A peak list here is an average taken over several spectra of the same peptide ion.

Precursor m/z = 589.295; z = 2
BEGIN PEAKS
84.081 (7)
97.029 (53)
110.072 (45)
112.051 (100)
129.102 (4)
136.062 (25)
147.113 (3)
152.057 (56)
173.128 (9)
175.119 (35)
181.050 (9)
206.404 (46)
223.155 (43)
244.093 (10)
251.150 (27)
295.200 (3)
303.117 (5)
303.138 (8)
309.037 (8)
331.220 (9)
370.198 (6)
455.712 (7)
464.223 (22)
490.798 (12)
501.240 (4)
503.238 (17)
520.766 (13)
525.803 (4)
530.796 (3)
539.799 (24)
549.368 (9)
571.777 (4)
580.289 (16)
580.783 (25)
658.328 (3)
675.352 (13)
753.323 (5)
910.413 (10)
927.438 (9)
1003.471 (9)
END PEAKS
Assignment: HIHDQSERR
Assignment confidence: very high
Modified residues: none
Formula: C47H76N20O16
Intensity explained: 45%
Backbone bonds with an ion: 5 of 8
Source protein: Spermidine N(1)-acetyltransferase (speG, P0A951)
Location: 51-59
Residues the ladder does not order: H3-D4, Q5-E7
Explained peaks: 110.072 [imm(H)], 175.119 [y1], 223.155 [a2], 244.093 [internal DQ], 251.150 [b2], 331.220 [y2], 370.198 [b3-H2O], 455.712 [y7-NH3 2+], 464.223 [y7 2+], 501.240 [internal QSER], 503.238 [b4], 520.766 [y8 2+], 580.289 [precursor-H2O 2+], 580.783 [precursor-NH3 2+], 658.328 [y5-NH3], 675.352 [y5], 910.413 [y7-NH3], 927.438 [y7], 1003.471 [b8]

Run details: organism=Escherichia coli. Dissociation method: HCD.